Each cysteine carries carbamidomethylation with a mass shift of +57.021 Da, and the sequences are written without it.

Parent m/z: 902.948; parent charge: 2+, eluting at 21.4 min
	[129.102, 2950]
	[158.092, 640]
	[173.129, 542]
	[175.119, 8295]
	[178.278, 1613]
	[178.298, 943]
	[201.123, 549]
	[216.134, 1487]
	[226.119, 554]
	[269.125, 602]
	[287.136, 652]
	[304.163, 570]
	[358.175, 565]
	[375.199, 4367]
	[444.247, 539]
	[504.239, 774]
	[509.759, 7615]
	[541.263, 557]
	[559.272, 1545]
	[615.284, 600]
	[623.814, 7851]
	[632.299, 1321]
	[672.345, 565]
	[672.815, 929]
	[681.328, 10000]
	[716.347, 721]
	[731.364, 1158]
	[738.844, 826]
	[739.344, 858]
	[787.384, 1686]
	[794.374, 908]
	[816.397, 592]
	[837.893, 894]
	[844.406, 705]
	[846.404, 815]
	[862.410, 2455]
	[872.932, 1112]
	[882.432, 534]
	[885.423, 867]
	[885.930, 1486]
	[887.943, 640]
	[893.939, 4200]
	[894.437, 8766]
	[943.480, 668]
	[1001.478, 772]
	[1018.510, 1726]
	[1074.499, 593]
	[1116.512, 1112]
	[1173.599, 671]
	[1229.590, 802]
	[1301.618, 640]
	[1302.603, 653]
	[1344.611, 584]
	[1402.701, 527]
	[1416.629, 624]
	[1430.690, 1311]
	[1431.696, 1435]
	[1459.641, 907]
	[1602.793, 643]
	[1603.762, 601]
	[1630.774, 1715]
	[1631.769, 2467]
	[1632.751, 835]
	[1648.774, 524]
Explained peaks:
* 681.328 = y11++
* 894.437 = prec-NH3++
* 175.119 = y1+
* 623.814 = y10++
* 509.759 = y8++
* 375.199 = y3+
* 893.939 = prec-H2O++
* 1631.769 = b14+ M+1
* 862.410 = y7+
* 1018.510 = y8+
* 1630.774 = b14+
* 787.384 = b7+
* 559.272 = b5+
* 216.134 = int(SK)
* 1431.696 = b12+ M+1
* 632.299 = y5+
* 1430.690 = b12+
* 731.364 = y6+
* 1116.512 = y9-NH3+
* 672.815 = y11-NH3++
* 794.374 = y13-NH3++
* 1459.641 = y12-NH3+
* 837.893 = y14-NH3++
* 739.344 = y12++ M+1
* 738.844 = y12++
* 846.404 = y14++
* 1229.590 = y10-NH3+
* 504.239 = y4+
* 1001.478 = y8-NH3+
* 844.406 = y7-H2O+
* 1173.599 = b10+
* 943.480 = b8+
* 287.136 = y2-NH3+
* 158.092 = y1-NH3+
* 1344.611 = y11-NH3+
* 304.163 = y2+
* 358.175 = y3-NH3+
* 541.263 = b5-H2O+
* 201.123 = b2+
* 173.129 = a2+
* 444.247 = b4+
* 1402.701 = a12+
Ranking: {"LSKDDIDRMVQEAER": "99%"}
Explained intensity: 82% | Stretches of unproven order: I6-D7

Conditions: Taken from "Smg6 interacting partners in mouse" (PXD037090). The origin of the sample is Mus musculus. Recorded for this sample: material: chromatoid body from testis; genotype: Smg6 germ-cell conditional knockout (Ngn3-Cre); extract: DDX4 immunoprecipitation (chromatoid body isolation). Proteins were proteolysed with trypsin. MS2 spectra: HCD, acquired on LTQ Orbitrap Elite.